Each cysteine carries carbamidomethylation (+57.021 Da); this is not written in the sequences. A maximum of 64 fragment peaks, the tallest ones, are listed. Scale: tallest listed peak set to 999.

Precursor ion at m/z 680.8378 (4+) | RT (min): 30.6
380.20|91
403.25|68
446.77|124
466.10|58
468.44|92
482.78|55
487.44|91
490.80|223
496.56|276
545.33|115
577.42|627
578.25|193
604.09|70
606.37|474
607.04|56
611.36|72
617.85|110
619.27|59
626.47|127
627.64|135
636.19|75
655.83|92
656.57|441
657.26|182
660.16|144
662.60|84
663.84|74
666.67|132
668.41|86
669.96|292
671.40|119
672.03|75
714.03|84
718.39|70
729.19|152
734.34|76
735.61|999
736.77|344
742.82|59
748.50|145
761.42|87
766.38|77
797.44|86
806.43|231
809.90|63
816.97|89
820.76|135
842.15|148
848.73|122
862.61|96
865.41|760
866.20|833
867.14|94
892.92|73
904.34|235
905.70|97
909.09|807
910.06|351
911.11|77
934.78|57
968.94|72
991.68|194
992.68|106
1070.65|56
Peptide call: SYKGGPGSAVSPYPSFNPSSDVAALHK, 90%
Calculated monoisotopic mass: 2719.3242 Da
Share of listed intensity explained: 46%
Bond coverage: 8 of 26
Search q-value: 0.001
Protein: Annexin A1 (Anxa1, P07150)
Position in protein: 27-53
Taxon: Rattus norvegicus
Observed mass: 2719.322 Da
Residues the ladder does not order: S1-S8, P14-S15, F16-A23, A24-K27
Identified fragments:
m/z 735.61: y_14^2
m/z 909.09: y_17^2
m/z 865.41: y_16^2
m/z 577.42: y_16^3
m/z 606.37: y_17^3
m/z 496.56: b_11^2
m/z 904.34: b_10
m/z 490.80: y_14^3
m/z 991.68: b_11
m/z 626.47: b_13^2
m/z 992.68: b_11 iso1
m/z 468.44: y_4
m/z 380.20: y_3-NH3
m/z 816.97: y_15^2
m/z 734.34: b_8
m/z 718.39: b_15^2
m/z 403.25: b_9^2
m/z 619.27: a_7
m/z 1070.65: b_12-H2O

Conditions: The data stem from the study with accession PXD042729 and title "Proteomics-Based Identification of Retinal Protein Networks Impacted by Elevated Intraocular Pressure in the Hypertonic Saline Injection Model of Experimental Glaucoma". Biological source: Rattus norvegicus. Proteins were digested with trypsin. The peptides were measured on LTQ Orbitrap Velos. Fragment masses are of low resolution, good to about 0.5 m/z.